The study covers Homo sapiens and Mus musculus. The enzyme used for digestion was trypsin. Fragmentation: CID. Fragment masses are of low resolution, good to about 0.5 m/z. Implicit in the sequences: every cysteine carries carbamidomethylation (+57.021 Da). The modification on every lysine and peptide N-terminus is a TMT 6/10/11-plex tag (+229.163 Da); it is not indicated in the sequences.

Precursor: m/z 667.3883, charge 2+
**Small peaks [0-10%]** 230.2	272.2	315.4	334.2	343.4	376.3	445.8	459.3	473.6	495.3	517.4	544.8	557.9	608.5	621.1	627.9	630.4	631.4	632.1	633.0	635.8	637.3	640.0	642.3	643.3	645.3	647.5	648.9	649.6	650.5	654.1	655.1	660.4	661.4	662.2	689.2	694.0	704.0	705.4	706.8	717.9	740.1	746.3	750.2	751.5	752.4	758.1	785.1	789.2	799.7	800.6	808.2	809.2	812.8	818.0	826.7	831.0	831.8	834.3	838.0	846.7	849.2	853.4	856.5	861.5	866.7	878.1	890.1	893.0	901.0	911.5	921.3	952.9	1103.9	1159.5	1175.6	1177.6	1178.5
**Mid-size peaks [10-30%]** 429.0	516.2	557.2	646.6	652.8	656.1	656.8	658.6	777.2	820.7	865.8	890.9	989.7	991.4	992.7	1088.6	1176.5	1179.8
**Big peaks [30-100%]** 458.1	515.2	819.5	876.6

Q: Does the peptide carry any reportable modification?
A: Modifications to report: none.

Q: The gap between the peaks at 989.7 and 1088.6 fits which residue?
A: The residue mass of valine (V) is 99.1, which matches the gap of 98.9.

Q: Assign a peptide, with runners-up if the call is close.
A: LDVFDAVVAR (0.99)

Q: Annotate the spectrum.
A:
- b2, 458.1
- b2+i, 459.3
- y5, 515.2
- y5+i, 516.2
- b3, 557.2
- y6, 630.4
- prec-H2O(2+), 658.6
- y7, 777.2
- b5, 819.5
- y8, 876.6
- b7, 989.7
- y9, 991.4
- b8, 1088.6
- b9, 1159.5

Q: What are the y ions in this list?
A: y5, y6, y7, y8 and y9.

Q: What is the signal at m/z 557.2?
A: The peak at m/z 557.2 is the ion b3, which here means the first 3 residues (LDV), charge 1+.

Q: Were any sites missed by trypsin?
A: Missed cleavages: none.